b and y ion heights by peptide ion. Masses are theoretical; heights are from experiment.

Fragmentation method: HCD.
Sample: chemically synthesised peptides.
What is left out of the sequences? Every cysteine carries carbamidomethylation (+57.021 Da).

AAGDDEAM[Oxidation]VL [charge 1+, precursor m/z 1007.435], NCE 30
> m/z:143.081 abundance:12 assignment:b2
> m/z:200.103 abundance:12 assignment:b3
> m/z:231.170 abundance:11 assignment:y2
> m/z:315.130 abundance:37 assignment:b4
> m/z:378.206 abundance:42 assignment:y3
> m/z:430.157 abundance:45 assignment:b5
> m/z:449.243 abundance:21 assignment:y4
> m/z:559.199 abundance:74 assignment:b6
> m/z:630.237 abundance:96 assignment:b7
> m/z:777.272 abundance:100 assignment:b8
> m/z:876.340 abundance:36 assignment:b9

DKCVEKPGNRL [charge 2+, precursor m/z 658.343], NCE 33
> m/z:244.129 abundance:15 assignment:b2
> m/z:404.160 abundance:27 assignment:b3
> m/z:503.228 abundance:18 assignment:b4
> m/z:536.782 abundance:56 assignment:y9^2+
> m/z:556.320 abundance:100 assignment:y5
> m/z:592.796 abundance:8 assignment:b10^2+
> m/z:600.830 abundance:43 assignment:y10^2+
> m/z:632.271 abundance:12 assignment:b5
> m/z:684.415 abundance:39 assignment:y6
> m/z:760.366 abundance:13 assignment:b6
> m/z:813.458 abundance:51 assignment:y7
> m/z:912.526 abundance:34 assignment:y8
> m/z:1072.557 abundance:29 assignment:y9

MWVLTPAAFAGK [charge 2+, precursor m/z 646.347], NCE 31
> m/z:147.113 abundance:1 assignment:y1
> m/z:204.134 abundance:2 assignment:y2
> m/z:275.171 abundance:7 assignment:y3
> m/z:318.127 abundance:100 assignment:b2
> m/z:331.187 abundance:1 assignment:y7^2+
> m/z:417.195 abundance:33 assignment:b3
> m/z:422.240 abundance:12 assignment:y4
> m/z:493.277 abundance:8 assignment:y5
> m/z:530.280 abundance:1 assignment:b4
> m/z:564.314 abundance:4 assignment:y6
> m/z:661.367 abundance:69 assignment:y7
> m/z:762.414 abundance:45 assignment:y8
> m/z:875.499 abundance:66 assignment:y9
> m/z:974.567 abundance:69 assignment:y10
> m/z:1160.646 abundance:6 assignment:y11